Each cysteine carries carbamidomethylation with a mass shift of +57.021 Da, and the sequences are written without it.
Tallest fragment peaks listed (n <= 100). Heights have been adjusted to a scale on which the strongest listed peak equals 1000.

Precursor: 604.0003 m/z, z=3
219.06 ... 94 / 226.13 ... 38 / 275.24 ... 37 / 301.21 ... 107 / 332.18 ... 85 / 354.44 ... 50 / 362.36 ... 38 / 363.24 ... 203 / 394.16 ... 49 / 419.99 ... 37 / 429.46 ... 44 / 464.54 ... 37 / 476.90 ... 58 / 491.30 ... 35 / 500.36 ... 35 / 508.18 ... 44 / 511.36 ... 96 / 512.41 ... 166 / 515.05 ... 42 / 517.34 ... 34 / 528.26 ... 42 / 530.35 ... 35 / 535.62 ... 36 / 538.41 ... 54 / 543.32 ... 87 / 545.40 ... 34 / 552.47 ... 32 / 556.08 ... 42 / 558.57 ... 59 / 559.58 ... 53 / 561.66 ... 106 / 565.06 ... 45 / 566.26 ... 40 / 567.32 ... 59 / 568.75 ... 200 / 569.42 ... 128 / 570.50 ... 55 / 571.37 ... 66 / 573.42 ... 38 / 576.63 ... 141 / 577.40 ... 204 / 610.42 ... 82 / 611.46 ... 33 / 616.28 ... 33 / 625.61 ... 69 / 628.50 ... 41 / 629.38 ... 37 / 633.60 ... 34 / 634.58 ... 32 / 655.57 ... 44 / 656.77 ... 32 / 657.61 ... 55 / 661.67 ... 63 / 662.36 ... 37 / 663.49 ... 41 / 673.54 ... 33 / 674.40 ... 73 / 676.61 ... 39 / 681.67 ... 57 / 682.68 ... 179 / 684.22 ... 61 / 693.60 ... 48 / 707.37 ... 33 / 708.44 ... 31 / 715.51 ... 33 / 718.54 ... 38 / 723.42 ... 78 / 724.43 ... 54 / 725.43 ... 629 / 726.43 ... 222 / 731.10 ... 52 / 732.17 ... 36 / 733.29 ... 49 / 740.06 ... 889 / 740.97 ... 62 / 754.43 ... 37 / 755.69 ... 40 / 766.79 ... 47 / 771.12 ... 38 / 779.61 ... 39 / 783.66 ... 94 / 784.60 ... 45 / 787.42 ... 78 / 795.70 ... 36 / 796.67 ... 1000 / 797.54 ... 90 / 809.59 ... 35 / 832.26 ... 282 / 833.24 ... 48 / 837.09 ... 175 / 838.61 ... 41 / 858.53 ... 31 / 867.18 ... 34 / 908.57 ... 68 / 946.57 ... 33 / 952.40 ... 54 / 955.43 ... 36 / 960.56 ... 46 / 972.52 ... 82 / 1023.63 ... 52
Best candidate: M(ox)ALDNLLANLPQAKPGK
Conf.: 99%
Modified residues: oxidation on M1; Elemental formula: C79H136N22O24S; Calculated mass: 1808.9819 Da; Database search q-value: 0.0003; Observed mass: 1808.979 Da; Stretches of unproven order: M1-A2, D4-L6, P11-Q12, A13-K14, P15-K17
Ions assigned: 219.06 is b2; 301.21 is y3; 332.18 is b3; 363.24 is y7^2+; 500.36 is y5; 512.41 is y10^2+; 543.32 is b10^2+ or b5-18; 568.75 is y11^2+; 610.42 is y6-18; 674.40 is b6; 682.68 is y13^2+ or b13-18^2+; 725.43 is y7; 726.43 is y7 13C; 740.06 is y14^2+; 787.42 is b7; 796.67 is y15^2+; 832.26 is y16^2+ or b16^2+; 838.61 is y8; 858.53 is b8; 972.52 is b9; 1023.63 is y10

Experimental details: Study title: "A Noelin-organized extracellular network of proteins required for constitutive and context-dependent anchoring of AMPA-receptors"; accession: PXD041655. Organisms in this study: Mus musculus and Rattus norvegicus. Conditions of this sample: method: Orbitrap Elite, nanoLC-MS/MS, CID top-10, positive; genotype: Noelin-1/2/3 triple knockout; treatment: affinity purification with anti-GluA1-4 antibody mix. Protease for the digest: trypsin. MS/MS fragmentation: CID. MS2 resolution: low (0.5 m/z tolerance).